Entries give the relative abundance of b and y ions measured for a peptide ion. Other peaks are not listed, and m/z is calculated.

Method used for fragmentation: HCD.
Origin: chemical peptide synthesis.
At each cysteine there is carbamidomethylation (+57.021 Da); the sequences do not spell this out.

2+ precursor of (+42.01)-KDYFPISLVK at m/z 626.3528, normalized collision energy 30
147.113 (170) y1 | 171.113 (509) b1 | 246.181 (110) y2 | 286.140 (529) b2 |
359.265 (60) y3 | 446.297 (180) y4 | 447.224 (10) b7++ | 449.203 (260) b3 |
559.381 (30) y5 | 596.271 (140) b4 | 656.434 (999) y6 | 803.503 (519) y7 |
806.408 (30) b6 | 893.440 (40) b7 | 966.566 (340) y8 | 1006.524 (50) b8 |
1081.593 (749) y9 | 1105.593 (30) b9

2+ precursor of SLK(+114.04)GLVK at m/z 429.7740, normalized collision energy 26
147.113 (330) y1 | 201.123 (260) b2 | 246.181 (130) y2 | 329.716 (60) y5++ |
386.258 (190) y6++ | 416.287 (430) y4 | 443.261 (190) b3 | 500.283 (20) b4 |
613.367 (100) b5 | 658.425 (999) y5 | 712.435 (120) b6 | 771.509 (30) y6

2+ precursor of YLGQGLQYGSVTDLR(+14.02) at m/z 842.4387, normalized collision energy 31
189.135 (90) y1 | 277.155 (290) b2 | 302.219 (709) y2 | 334.176 (120) b3 |
417.246 (50) y3 | 462.235 (120) b4 | 518.293 (140) y4 | 519.256 (60) b5 |
526.772 (10) y9++ | 617.362 (100) y5 | 632.340 (60) b6 | 675.854 (10) y12++ |
704.394 (170) y6 | 760.399 (50) b7 | 760.907 (20) y14++ | 761.415 (899) y7 |
923.462 (30) b8 | 924.479 (999) y8 | 1052.537 (759) y9 | 1165.621 (230) y10 |
1222.643 (679) y11 | 1350.701 (20) y12 | 1407.723 (260) y13

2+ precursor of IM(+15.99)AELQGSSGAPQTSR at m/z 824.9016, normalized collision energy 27
175.119 (40) y1 | 261.127 (310) b2 | 262.151 (60) y2 | 332.164 (200) b3 |
363.199 (80) y3 | 461.206 (460) b4 | 491.257 (20) y4 | 538.260 (20) y11++ |
574.291 (190) b5 | 588.310 (759) y5 | 594.802 (20) y12++ | 659.347 (90) y6 |
694.842 (50) y14++ | 702.349 (160) b6 | 716.369 (220) y7 | 759.371 (60) b7 |
768.360 (30) y15++ | 803.401 (260) y8 | 846.403 (40) b8 | 890.433 (210) y9 |
933.435 (30) b9 | 947.454 (999) y10 | 990.456 (20) b10 | 1061.493 (130) b11 |
1075.513 (649) y11 | 1188.597 (410) y12 | 1286.604 (20) b13 | 1317.639 (160) y13 |
1388.676 (420) y14

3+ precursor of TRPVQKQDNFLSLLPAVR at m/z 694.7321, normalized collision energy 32
175.119 (130) y1 | 221.642 (40) y4++ | 258.156 (290) b2 | 274.187 (10) y2 |
345.224 (20) y3 | 419.748 (70) b7++ | 442.277 (589) y4 | 454.277 (160) b4 |
477.262 (150) b8++ | 534.283 (80) b9++ | 555.361 (300) y5 | 582.336 (290) b5 |
607.817 (100) b10++ | 664.359 (70) b11++ | 668.445 (290) y6 | 707.875 (50) b12++ |
710.431 (120) b6 | 750.930 (50) y13++ | 755.477 (999) y7 | 764.418 (30) b13++ |
820.960 (20) b14++ | 838.489 (40) b7 | 868.561 (470) y8 | 913.020 (40) y16++ |
953.516 (70) b8 | 954.539 (30) b17++ | 1015.630 (100) y9 | 1067.559 (40) b9 |
1129.673 (70) y10 | 1214.628 (20) b10 | 1244.700 (60) y11 | 1372.758 (20) y12

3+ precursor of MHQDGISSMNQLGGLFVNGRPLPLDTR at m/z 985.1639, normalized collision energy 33
175.119 (120) y1 | 269.107 (529) b2 | 276.167 (999) y2 | 391.194 (10) y3 |
397.165 (130) b3 | 512.192 (40) b4 | 512.799 (10) y9++ | 569.214 (40) b5 |
601.330 (50) y5 | 682.298 (50) b6 | 749.430 (10) y13++ | 806.452 (40) y15++ |
811.467 (90) y7 | 862.994 (20) y16++ | 927.023 (10) y17++ | 984.045 (20) y18++ |
1049.565 (30) y19++ | 1093.081 (30) y20++ | 1136.597 (80) y21++ | 1138.633 (30) y10 |
1193.139 (20) y22++ | 1221.650 (60) y23++ | 1229.504 (10) b11 | 1279.163 (30) y24++ |
1343.193 (20) y25++

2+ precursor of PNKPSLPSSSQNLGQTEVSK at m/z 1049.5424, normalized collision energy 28
212.103 (430) b2 | 234.145 (60) y2 | 333.213 (60) y3 | 340.198 (669) b3 |
462.256 (50) y4 | 524.283 (30) b5 | 563.304 (60) y5 | 637.367 (999) b6 |
731.363 (30) y14++ | 748.384 (230) y7 | 861.468 (50) y8 | 879.947 (400) y17++ |
883.439 (130) b17++ | 908.484 (50) b9 | 932.974 (180) b18++ | 943.995 (509) y18++ |
975.511 (140) y9 | 976.490 (140) b19++ | 1001.016 (160) y19++ | 1190.601 (50) y11 |
1277.633 (50) y12 | 1350.701 (60) b13 | 1461.718 (939) y14 | 1758.887 (340) y17

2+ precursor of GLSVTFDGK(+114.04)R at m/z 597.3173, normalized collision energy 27
171.113 (130) b2 | 175.119 (40) y1 | 258.145 (210) b3 | 357.213 (30) b4 |
419.214 (110) y6++ | 458.261 (60) b5 | 468.749 (50) y7++ | 474.278 (170) y3 |
512.265 (170) y8++ | 568.807 (30) y9++ | 589.305 (200) y4 | 720.356 (10) b7 |
736.374 (480) y5 | 837.421 (999) y6 | 936.490 (150) y7 | 1023.522 (240) y8